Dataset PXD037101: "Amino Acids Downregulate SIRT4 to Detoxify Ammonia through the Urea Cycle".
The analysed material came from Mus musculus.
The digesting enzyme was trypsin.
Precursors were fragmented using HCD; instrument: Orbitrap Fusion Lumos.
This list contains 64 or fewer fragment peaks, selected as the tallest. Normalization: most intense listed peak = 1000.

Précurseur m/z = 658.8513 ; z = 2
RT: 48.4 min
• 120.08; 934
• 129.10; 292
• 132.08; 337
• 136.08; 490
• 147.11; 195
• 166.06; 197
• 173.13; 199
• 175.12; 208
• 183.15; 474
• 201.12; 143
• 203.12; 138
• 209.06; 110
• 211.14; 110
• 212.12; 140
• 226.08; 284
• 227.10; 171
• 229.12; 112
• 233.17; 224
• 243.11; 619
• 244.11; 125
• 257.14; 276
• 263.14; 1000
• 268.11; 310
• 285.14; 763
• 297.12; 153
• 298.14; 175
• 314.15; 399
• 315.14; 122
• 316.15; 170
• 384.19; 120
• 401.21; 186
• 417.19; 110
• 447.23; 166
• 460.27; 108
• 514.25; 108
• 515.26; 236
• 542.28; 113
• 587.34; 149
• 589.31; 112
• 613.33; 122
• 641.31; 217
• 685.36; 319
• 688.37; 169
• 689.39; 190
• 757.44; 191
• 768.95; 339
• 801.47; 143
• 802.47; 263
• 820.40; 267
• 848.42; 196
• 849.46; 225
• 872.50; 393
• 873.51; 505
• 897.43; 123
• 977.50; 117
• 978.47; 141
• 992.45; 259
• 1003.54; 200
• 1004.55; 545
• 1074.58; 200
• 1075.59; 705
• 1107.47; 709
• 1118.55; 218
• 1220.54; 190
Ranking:
1. NQAMALVEEALK | very likely, 90%
Mods: none
Calculated mass: 1315.6806 Da
Precursor error: +5.7 ppm
Share of listed intensity explained: 19%
Organism: Mus musculus
Precursor neutral mass: 1315.688 Da
Order not fixed by the main ion series: N1-Q2, E9-L11
Annotated peaks:
y1-H2O: 129.10
y1: 147.11
b2-NH3: 226.08
b2: 243.11
b3-NH3: 297.12
b3: 314.15
y4: 460.27
y5: 589.31
y6: 688.37
y7: 801.47
y8: 872.50
y9: 1003.54
y10: 1074.58